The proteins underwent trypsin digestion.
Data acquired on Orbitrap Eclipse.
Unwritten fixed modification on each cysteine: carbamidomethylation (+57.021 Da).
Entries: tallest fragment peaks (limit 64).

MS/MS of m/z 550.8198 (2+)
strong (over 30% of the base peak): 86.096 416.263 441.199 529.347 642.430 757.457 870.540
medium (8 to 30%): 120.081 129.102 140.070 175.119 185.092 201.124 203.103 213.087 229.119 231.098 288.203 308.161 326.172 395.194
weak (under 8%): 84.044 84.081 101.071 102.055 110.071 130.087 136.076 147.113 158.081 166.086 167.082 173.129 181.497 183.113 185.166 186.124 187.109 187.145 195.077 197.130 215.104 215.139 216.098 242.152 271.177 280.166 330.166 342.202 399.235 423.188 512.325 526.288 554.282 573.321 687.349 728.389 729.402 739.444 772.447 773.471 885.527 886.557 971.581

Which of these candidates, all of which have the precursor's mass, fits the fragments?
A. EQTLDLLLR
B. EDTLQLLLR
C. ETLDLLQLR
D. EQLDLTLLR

The answer is C.

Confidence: firm, 99%
Peak assignments: y1 = 175.119, y2 = 288.203, y3 = 416.263, y4 = 529.347, y5 = 642.430, y6 = 757.457, y7 = 870.540, y8 = 971.581, b2 = 231.098, y2-17 = 271.177, y3-17 = 399.235, y4-17 = 512.325, y6-18 = 739.444, b2-18 = 213.087, b3-18 = 326.172, b4-18 = 441.199, b5-18 = 554.282, a1 = 102.055, a2 = 203.103, int TL-28 = 187.145, int TL-18 = 197.130, int LD-28 = 201.124, int TL = 215.139, int LD = 229.119, int LQ = 242.152, int TLD = 330.166, int LDL = 342.202, imm. E-18 = 84.044, imm. L/I = 86.096, imm. Q = 101.071